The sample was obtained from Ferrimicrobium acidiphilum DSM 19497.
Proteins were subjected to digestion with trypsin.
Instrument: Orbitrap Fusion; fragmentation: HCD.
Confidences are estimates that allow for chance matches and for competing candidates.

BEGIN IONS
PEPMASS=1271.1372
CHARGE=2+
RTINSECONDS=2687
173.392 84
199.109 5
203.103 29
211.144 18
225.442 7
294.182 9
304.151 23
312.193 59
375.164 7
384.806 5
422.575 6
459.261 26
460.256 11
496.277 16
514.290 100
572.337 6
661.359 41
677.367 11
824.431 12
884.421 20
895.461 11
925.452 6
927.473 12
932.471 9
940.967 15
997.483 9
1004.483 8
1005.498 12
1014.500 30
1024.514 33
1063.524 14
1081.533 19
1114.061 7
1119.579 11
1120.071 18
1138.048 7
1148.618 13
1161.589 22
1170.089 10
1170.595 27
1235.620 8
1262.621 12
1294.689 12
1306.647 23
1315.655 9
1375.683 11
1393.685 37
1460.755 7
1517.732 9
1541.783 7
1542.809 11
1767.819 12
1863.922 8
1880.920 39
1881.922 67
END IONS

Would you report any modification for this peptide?
Nope.

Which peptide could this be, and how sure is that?
VKGGTAYFAEGPGASPNYIFPLTPS
Posterior probability: 99%

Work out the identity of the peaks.
199.109 = TP internal; 203.103 = y2+; 211.144 = b2-NH3+; 294.182 = PLT-H2O internal; 304.151 = y3+; 312.193 = PLT internal; 459.261 = FPLT internal; 496.277 = y5-H2O+; 661.359 = y6+; 677.367 = b7+; 824.431 = b8+; 884.421 = b18++; 895.461 = b9+; 940.967 = b19++; 1005.498 = b20-H2O++; 1014.500 = b20++; 1024.514 = b10+; 1063.524 = b11-H2O+; 1081.533 = b11+; 1119.579 = b22++; 1148.618 = y10+; 1161.589 = b23-NH3++; 1170.089 = b23++; 1170.595 = b23++ M+1; 1235.620 = b13+; 1262.621 = parent-NH3++; 1306.647 = b14+; 1375.683 = b15-H2O+; 1393.685 = b15+; 1460.755 = y14+; 1767.819 = b18+; 1863.922 = b19-NH3+; 1880.920 = b19+; 1881.922 = b19+ M+1

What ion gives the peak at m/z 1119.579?
The signal at m/z 1119.579 is annotated b22++: the first 22 residues (VKGGTAYFAEGPGASPNYIFPL), charge 2+.

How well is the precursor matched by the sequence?
We calculate m/z 1271.1366, so the error is +0.4 ppm.

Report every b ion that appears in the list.
b7, b8, b9, b10, b11, b13, b14, b15, b18, b19, b20, b22 and b23.